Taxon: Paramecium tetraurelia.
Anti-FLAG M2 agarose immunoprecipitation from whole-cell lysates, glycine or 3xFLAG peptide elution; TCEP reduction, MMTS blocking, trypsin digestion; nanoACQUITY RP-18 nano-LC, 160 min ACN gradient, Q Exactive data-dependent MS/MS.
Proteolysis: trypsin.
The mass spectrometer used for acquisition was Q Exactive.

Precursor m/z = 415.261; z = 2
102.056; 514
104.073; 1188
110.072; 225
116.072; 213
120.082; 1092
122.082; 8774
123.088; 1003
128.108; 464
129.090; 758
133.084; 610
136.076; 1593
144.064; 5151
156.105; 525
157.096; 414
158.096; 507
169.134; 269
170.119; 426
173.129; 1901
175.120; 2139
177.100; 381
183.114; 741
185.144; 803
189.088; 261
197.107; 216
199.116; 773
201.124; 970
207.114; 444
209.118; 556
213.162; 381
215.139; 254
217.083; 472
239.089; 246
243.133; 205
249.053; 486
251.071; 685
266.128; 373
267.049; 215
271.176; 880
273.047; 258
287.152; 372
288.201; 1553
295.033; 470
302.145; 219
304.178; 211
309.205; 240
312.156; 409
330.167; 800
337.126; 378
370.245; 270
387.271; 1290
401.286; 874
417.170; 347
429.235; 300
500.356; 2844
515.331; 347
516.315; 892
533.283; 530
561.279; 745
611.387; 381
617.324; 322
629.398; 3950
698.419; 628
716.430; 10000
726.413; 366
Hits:
1. ISEIVLR [almost certain, 99%]
Mods: none
Elemental formula: C37H68N10O11
Calculated monoisotopic mass: 828.5069 Da
Intensity explained: 47%
Backbone bonds with an ion: 6 of 6
Precursor neutral mass: 828.507 Da
Order taken from the database: none
Fragment assignments: 175.12 -> y1; 288.20 -> y2; 387.27 -> y3; 500.36 -> y4; 629.40 -> y5; 716.43 -> y6; 201.12 -> b2; 330.17 -> b3; 271.18 -> y2-NH3; 370.25 -> y3-NH3; 611.39 -> y5-H2O; 698.42 -> y6-H2O; 183.11 -> b2-H2O; 312.16 -> b3-H2O; 173.13 -> a2; 189.09 -> SE-CO internal; 213.16 -> IV internal; 215.14 -> EI-CO internal; 217.08 -> SE internal; 243.13 -> EI internal; 429.24 -> SEIV internal; 102.06 -> Imm-E